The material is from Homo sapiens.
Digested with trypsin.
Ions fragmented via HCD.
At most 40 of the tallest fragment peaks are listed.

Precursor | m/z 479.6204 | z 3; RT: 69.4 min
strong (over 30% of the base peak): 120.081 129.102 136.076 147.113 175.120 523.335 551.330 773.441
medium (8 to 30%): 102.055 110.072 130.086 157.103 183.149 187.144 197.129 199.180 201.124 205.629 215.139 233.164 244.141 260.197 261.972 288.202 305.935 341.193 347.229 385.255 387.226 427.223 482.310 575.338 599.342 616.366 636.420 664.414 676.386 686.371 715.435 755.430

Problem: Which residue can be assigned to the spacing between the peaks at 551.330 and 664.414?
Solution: The difference is 113.084, which corresponds to leucine or isoleucine (L/I), residue mass 113.084.

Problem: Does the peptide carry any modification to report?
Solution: No, none to report.

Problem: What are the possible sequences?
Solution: RSPPILPTLDSLK
Certainty: high

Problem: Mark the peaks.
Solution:
147.11 y1 +K
260.20 y2 +L
347.23 y3 +S
575.34 y5 +LD
676.39 y6 +T
773.44 y7 +P
387.23 y7^2+
244.14 b2 +RS
341.19 b3 +P
551.33 b5 +PI
664.41 b6 +L
129.10 y1-H2O
130.09 y1-NH3
755.43 y7-H2O
523.34 a5
636.42 a6